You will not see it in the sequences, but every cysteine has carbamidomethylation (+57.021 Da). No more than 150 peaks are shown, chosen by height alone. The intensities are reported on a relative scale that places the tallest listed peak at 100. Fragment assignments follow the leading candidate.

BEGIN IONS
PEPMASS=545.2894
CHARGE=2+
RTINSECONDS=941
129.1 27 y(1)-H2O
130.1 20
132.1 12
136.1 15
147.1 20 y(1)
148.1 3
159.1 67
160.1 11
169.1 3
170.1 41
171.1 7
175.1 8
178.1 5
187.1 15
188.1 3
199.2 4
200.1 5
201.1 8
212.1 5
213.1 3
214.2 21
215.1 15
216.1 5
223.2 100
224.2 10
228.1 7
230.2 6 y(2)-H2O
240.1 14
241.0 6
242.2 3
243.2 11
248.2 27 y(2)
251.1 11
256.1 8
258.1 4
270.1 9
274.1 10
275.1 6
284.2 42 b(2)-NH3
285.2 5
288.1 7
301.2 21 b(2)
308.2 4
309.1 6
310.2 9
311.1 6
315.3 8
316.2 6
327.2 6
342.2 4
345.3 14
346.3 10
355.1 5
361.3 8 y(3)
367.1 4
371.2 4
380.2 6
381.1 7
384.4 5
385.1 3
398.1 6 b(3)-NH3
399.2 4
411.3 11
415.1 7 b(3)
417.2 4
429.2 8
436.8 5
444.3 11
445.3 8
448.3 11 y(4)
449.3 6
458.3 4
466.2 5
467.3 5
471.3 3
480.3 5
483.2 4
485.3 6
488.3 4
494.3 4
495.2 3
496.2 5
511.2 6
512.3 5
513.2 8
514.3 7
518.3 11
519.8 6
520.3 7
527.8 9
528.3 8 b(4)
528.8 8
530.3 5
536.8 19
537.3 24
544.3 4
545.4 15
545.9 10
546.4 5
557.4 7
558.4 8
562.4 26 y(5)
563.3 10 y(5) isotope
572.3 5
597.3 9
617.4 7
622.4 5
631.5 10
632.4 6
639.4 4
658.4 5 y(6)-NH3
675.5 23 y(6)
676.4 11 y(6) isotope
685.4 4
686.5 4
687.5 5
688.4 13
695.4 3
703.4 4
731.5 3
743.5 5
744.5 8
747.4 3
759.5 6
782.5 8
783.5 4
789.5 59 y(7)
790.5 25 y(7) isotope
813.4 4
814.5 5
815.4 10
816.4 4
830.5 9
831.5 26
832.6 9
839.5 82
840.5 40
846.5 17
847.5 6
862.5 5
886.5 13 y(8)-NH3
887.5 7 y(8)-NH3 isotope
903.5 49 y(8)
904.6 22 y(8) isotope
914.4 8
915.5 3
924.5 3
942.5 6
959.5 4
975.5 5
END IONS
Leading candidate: WNNINSITK
Chance of being right: 99%
Competing matches: none in contention
Mods: none
Protein match: Histidine kinase (Nmar_1247, A9A1G4)
Protein's organism: Nitrosopumilus maritimus
Precursor neutral mass: 1088.564 Da
Order not fixed by the main ion series: none

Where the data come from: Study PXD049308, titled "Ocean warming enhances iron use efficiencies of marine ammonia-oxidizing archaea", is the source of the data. The analysed material came from Nitrosopumilus maritimus SCM1. Sample details: strain: SCM1; material: whole cells; medium: trace metal clean medium with 1 mM ammonia. Enzyme used for proteolysis: trypsin. The spectra were recorded on Orbitrap Fusion. Fragment masses are of low resolution, good to about 0.5 m/z.